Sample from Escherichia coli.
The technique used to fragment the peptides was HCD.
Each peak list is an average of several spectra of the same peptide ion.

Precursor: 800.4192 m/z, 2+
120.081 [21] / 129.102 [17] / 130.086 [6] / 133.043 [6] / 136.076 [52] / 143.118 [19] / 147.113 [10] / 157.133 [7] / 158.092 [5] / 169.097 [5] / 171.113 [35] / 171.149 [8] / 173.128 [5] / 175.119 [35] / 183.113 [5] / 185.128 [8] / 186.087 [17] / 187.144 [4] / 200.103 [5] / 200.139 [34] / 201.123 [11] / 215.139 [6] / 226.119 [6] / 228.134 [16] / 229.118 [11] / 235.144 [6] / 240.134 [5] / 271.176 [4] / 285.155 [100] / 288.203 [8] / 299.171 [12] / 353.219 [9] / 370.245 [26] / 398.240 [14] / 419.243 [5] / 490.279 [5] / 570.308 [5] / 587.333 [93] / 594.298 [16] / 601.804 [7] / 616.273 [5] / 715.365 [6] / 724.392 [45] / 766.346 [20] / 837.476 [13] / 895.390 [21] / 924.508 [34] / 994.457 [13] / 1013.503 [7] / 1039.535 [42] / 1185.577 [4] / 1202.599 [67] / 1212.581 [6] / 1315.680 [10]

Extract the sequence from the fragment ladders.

The precursor at m/z 800.4192, charge 2+, has a neutral mass of 1598.824 Da.

Start at 19.018 (water plus a proton) and follow the y series from the C-terminus:
y1 175.119: +156.101 = R
y2 288.203: +113.084 = L/I
y3 419.243: +131.040 = M
y4 490.279: +71.036 = A
y5 587.333: +97.054 = P
y6 724.392: +137.059 = H
y7 837.476: +113.084 = L/I
y8 924.508: +87.032 = S
y9 1039.535: +115.027 = D
y10 1202.599: +163.064 = Y
y11 1315.680: +113.081 = L/I
MH+ - last y ion: 284.15 = a gap that may be Q + R (this step gives no order)

The b ions, taken from the N-terminus, build up from a proton (1.007):
b2 171.113: +170.106 = a gap that may be A + V, or G + L/I (this step gives no order)
b3 285.155: +114.042 = N
b4 398.240: +113.085 = L/I
b? 1013.503: +615.263 = an unread stretch

That gives {170.106}NLYDSLHPAMLR; these steps do not settle the rest. Leu and Ile weigh the same, so both are written L.

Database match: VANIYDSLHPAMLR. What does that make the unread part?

170.106 = VA (calculated 170.106)
Whole peptide: calculated 1598.824 Da, measured 1598.824.

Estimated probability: 0.99
Interpreted peaks: 175.119 is y1, 288.203 is y2, 419.243 is y3, 490.279 is y4, 587.333 is y5, 724.392 is y6, 837.476 is y7, 924.508 is y8, 1039.535 is y9, 1202.599 is y10, 601.804 is y10^2, 1315.680 is y11, 715.365 is y12^2, 171.113 is b2, 285.155 is b3, 398.240 is b4, 1013.503 is b9, 158.092 is y1-NH3, 271.176 is y2-NH3, 570.308 is y5-NH3, 1185.577 is y10-NH3, 143.118 is a2, 370.245 is a4, 169.097 is internal PA, 173.128 is internal SL-CO, 183.113 is internal SL-H2O, 186.087 is internal AN, 200.139 is internal NI-CO, 201.123 is internal SL, 228.134 is internal NI, 299.171 is internal ANI, 136.076 is Y immonium